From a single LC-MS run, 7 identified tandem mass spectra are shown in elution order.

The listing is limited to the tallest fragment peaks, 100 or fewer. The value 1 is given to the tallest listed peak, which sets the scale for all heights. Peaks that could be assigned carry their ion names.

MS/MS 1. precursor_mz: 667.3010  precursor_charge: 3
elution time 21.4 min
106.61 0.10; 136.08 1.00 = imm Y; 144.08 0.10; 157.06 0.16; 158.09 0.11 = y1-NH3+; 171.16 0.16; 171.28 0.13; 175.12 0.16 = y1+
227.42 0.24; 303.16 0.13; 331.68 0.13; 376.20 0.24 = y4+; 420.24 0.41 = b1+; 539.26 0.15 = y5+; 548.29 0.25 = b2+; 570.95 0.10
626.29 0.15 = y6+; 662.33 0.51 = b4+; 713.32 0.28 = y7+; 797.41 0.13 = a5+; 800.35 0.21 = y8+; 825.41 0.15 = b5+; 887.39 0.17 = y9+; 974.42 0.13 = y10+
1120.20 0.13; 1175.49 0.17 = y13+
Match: (+304.21)-N(+0.98)QGGYGGSSSSSSYGSGR
Confidence: 98%

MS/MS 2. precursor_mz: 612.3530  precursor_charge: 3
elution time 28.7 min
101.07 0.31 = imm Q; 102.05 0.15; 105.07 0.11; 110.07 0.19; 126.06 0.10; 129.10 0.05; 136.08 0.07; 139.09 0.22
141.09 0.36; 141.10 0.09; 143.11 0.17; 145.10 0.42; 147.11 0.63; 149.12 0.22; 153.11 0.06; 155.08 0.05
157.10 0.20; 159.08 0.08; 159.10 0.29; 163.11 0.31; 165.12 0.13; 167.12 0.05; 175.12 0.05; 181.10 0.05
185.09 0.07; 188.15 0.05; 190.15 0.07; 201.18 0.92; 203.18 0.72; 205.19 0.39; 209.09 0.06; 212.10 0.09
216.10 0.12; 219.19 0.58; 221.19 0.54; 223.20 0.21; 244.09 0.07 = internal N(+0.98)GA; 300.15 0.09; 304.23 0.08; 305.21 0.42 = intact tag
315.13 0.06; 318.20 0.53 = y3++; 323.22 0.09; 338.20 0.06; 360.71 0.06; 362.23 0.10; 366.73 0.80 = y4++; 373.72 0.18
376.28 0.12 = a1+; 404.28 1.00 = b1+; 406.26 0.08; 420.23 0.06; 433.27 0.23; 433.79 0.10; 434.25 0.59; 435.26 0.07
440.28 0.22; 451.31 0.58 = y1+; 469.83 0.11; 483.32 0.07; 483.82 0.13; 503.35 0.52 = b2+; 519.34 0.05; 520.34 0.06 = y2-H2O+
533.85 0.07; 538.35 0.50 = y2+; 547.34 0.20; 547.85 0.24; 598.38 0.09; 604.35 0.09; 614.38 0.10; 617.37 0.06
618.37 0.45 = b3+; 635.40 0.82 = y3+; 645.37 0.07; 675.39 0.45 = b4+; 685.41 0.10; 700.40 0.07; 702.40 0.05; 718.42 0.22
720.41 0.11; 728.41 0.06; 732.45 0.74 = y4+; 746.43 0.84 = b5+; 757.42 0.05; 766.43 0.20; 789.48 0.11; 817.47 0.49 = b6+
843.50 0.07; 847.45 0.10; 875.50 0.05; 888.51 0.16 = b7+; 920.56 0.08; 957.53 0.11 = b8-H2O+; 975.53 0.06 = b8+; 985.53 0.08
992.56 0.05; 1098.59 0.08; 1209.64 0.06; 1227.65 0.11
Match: (+304.21)-VVN(+0.98)GAAASQPPSK(+304.21)
Confidence: 99%

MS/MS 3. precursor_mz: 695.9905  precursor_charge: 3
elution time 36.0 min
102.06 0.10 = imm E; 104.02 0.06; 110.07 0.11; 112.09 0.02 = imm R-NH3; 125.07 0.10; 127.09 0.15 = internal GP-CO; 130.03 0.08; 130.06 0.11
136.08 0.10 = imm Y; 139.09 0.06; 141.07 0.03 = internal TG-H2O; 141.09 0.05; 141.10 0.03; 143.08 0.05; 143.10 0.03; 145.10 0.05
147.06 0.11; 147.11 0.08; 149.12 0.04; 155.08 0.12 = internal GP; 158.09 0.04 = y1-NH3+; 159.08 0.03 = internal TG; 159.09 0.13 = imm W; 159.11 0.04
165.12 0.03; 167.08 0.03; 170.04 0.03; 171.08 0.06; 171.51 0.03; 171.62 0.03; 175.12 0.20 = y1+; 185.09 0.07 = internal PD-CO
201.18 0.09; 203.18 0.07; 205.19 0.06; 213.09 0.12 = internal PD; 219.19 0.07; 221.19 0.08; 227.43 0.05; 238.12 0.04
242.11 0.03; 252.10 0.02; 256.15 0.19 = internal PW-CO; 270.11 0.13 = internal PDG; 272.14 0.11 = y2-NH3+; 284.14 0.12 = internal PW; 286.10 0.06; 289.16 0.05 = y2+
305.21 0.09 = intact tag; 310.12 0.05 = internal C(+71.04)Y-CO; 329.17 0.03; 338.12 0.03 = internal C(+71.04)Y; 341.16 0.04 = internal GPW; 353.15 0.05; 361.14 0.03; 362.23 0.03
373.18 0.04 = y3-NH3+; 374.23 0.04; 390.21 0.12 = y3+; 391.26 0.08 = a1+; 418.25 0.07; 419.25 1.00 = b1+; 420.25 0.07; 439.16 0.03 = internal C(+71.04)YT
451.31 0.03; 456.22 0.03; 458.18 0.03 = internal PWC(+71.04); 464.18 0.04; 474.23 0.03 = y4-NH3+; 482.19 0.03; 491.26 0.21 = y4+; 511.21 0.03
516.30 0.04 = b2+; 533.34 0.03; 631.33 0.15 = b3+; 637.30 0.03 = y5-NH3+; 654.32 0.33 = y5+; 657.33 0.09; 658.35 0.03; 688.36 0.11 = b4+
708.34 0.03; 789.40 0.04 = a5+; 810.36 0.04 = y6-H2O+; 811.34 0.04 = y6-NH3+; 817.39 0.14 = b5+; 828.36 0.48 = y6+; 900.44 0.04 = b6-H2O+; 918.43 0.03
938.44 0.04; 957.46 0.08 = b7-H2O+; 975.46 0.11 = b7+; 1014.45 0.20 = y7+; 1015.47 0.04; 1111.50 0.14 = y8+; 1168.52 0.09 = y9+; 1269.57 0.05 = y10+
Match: (+304.21)-NPDGETGPWC(+71.04)YTTNR
Confidence: 90%

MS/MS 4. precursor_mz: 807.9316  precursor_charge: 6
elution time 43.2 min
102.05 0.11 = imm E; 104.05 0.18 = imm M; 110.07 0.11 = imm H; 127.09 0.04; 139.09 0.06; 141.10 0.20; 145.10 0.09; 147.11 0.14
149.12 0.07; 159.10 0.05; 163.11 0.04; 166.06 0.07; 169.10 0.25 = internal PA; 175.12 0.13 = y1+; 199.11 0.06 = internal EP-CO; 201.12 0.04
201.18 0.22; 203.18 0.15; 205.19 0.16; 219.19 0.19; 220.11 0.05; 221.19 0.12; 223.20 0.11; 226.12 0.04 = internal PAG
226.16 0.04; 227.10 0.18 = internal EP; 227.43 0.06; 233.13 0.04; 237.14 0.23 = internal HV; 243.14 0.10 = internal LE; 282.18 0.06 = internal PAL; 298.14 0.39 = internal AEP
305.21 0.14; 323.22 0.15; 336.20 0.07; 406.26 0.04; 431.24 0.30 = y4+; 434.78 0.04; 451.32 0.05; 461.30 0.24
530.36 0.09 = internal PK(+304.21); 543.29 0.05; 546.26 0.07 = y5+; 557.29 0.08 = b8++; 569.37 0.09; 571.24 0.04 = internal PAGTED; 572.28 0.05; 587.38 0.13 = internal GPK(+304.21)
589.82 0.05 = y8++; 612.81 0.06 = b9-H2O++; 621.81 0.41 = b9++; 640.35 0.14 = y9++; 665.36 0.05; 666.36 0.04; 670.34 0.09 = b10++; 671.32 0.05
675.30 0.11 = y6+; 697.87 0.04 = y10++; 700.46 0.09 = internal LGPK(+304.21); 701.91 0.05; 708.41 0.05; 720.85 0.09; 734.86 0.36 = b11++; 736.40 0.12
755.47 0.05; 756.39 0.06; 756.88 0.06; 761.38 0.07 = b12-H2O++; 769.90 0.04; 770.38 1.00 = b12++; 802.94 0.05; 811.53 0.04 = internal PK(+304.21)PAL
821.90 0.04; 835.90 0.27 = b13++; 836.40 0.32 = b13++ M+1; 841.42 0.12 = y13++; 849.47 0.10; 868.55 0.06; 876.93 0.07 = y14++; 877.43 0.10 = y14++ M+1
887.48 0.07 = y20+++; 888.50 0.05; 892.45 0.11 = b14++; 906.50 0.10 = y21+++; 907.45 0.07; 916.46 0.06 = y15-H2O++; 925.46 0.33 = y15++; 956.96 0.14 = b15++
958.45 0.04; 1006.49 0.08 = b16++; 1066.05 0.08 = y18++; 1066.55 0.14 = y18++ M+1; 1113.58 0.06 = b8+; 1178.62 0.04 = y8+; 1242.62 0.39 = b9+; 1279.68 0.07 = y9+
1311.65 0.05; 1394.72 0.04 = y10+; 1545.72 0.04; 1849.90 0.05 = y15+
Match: (+304.21)-VHVSEEGAEPEAMLEVLGPK(+304.21)PALPAGTEDTAK(+304.21)EDAANR at M+1
Confidence: 99%

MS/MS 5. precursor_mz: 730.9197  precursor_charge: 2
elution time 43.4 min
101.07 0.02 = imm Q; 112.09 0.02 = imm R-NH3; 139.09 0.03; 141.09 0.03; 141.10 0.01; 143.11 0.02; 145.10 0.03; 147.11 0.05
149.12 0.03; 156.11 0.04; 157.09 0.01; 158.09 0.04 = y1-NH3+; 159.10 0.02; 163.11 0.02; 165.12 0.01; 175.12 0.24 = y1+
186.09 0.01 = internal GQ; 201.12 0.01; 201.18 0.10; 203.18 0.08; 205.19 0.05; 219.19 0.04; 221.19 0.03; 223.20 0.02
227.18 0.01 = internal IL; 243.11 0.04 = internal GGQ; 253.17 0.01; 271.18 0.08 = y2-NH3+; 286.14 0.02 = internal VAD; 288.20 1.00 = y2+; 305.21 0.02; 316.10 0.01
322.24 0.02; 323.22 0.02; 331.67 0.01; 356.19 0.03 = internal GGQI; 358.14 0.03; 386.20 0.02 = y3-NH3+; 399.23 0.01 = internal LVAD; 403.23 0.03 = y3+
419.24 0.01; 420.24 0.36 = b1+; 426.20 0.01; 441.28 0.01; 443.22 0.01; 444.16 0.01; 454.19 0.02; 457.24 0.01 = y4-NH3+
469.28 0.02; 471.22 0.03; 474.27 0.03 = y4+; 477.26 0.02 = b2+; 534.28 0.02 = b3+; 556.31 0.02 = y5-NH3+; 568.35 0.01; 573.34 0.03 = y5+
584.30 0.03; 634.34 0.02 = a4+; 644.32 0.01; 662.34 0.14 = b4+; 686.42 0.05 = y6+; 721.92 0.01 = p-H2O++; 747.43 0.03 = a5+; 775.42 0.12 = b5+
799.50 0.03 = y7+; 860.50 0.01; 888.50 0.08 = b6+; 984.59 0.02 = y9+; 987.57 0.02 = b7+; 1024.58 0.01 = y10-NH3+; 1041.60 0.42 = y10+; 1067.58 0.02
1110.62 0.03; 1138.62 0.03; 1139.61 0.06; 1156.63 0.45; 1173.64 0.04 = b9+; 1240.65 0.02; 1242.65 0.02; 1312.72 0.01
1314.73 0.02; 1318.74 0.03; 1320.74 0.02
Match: (+304.21)-N(+0.98)GGQILVADLR
Confidence: 99%

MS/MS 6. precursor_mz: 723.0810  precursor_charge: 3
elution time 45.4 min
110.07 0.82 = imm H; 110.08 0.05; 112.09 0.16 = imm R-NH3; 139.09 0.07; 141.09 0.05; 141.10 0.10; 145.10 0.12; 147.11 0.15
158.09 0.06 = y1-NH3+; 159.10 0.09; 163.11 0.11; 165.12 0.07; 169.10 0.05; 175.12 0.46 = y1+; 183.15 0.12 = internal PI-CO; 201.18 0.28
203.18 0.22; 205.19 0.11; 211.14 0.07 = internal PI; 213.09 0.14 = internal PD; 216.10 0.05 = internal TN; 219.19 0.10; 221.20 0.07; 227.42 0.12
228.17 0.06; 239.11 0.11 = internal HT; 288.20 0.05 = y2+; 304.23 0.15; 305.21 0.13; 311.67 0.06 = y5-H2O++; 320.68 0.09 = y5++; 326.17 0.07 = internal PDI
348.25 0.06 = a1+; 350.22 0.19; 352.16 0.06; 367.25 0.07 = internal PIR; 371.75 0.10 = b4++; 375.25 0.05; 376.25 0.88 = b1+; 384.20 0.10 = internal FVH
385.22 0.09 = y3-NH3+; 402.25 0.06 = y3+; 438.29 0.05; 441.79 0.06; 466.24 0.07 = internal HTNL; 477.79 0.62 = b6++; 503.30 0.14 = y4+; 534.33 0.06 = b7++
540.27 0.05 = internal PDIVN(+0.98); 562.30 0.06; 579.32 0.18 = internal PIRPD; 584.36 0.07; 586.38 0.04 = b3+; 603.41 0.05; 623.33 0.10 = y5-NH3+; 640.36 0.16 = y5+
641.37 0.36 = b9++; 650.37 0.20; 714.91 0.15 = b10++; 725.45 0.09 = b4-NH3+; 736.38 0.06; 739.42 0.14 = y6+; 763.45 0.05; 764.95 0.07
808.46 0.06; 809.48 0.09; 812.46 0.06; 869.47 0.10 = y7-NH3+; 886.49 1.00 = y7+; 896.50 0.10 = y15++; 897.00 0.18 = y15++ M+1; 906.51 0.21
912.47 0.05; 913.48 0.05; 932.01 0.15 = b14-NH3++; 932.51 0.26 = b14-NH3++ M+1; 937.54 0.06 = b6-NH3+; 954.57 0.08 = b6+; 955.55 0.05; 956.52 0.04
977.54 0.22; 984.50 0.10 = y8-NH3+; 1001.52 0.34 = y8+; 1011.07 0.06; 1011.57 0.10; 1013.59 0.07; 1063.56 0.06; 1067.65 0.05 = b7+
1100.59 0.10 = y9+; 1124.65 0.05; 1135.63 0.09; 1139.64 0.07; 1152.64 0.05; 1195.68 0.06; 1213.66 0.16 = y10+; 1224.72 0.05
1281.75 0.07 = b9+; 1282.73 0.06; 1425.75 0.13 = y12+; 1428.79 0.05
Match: (+304.21)-APIRPDIVN(+0.98)FVHTNLR
Confidence: 99%

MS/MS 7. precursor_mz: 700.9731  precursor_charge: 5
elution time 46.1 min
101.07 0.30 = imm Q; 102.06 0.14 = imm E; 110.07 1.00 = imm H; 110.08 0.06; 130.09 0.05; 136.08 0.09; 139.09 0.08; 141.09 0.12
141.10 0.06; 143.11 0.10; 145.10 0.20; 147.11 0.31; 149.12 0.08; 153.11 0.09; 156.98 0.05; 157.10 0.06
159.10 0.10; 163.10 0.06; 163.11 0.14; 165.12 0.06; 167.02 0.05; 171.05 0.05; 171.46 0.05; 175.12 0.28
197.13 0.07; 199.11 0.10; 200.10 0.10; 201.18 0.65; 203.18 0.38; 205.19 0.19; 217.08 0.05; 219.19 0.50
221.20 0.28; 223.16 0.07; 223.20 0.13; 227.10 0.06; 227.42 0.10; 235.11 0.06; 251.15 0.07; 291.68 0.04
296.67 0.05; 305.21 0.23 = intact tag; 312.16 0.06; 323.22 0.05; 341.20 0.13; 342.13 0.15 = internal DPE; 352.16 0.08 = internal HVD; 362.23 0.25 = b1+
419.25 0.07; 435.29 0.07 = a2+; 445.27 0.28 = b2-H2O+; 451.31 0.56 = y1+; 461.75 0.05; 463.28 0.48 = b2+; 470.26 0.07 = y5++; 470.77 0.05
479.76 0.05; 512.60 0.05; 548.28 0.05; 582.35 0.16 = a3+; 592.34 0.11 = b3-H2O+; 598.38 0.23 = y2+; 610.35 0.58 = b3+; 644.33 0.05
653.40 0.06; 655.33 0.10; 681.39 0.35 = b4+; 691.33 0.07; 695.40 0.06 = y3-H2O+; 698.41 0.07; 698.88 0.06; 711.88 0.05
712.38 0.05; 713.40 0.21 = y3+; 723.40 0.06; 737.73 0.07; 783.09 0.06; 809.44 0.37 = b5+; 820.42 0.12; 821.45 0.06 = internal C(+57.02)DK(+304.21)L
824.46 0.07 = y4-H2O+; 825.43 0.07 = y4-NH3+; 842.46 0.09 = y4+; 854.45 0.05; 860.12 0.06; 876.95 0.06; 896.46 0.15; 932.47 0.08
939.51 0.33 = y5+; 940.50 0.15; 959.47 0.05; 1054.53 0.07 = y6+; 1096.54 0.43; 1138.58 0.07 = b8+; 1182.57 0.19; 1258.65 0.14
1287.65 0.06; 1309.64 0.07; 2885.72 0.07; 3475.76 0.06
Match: (+304.21)-GTFAQLSELHC(+57.02)DK(+304.21)LHVDPEN(+0.98)FK(+304.21) at M+2
Confidence: 90%

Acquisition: Sample: Capra hircus. Sample details: strain: Anhui white goat; material: ovary; itraq mix: prepubertal and pubertal ovaries. The digestion used trypsin. The peptides were measured on Q Exactive HF.